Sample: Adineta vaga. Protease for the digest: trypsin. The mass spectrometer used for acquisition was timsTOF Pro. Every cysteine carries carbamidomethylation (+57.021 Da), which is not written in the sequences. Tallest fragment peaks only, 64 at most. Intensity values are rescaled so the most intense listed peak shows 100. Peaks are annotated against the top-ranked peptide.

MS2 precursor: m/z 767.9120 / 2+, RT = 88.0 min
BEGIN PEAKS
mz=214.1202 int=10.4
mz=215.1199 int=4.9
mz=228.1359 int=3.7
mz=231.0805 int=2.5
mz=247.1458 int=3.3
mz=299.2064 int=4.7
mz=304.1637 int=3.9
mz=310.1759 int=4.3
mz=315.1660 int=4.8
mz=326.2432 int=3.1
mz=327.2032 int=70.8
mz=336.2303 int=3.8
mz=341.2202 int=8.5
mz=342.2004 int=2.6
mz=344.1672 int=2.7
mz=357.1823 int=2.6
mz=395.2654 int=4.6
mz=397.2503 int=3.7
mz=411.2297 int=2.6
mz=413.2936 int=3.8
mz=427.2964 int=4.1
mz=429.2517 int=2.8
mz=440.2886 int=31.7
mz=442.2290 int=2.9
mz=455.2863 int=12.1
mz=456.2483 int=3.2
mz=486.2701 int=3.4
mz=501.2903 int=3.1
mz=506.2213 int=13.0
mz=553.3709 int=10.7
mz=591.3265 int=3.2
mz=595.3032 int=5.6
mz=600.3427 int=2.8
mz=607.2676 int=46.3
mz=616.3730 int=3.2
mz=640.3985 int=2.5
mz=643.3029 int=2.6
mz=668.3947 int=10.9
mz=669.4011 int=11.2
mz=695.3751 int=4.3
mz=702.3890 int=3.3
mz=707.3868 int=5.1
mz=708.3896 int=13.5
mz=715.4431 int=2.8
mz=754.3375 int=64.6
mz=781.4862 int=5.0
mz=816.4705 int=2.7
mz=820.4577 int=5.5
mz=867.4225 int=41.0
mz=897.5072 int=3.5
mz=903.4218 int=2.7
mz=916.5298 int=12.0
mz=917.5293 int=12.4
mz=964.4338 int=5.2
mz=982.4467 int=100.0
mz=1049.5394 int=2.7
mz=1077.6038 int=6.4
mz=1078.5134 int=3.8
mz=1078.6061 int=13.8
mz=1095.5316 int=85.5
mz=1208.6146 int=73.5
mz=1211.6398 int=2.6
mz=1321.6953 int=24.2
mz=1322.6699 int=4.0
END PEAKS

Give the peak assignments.
214.1202 = b2, 299.2064 = a3, 304.1637 = y2, 310.1759 = b3-NH3, 326.2432 = int VIL, 327.2032 = b3, 342.2004 = int LID, 440.2886 = b4, 455.2863 = int ILID, 506.2213 = y4, 553.3709 = b5, 607.2676 = y5, 668.3947 = b6, 754.3375 = y6, 781.4862 = b7, 867.4225 = y7, 964.4338 = y8-H2O, 982.4467 = y8, 1078.5134 = y9-NH3, 1095.5316 = y9, 1208.6146 = y10, 1321.6953 = y11

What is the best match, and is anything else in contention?
NVILIDLFTSDER (secure)

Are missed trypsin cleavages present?
There are none.

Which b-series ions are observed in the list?
b2, b3, b4, b5, b6 and b7.

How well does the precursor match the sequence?
Referenced to the computed m/z of 767.9092, the error is +3.6 ppm.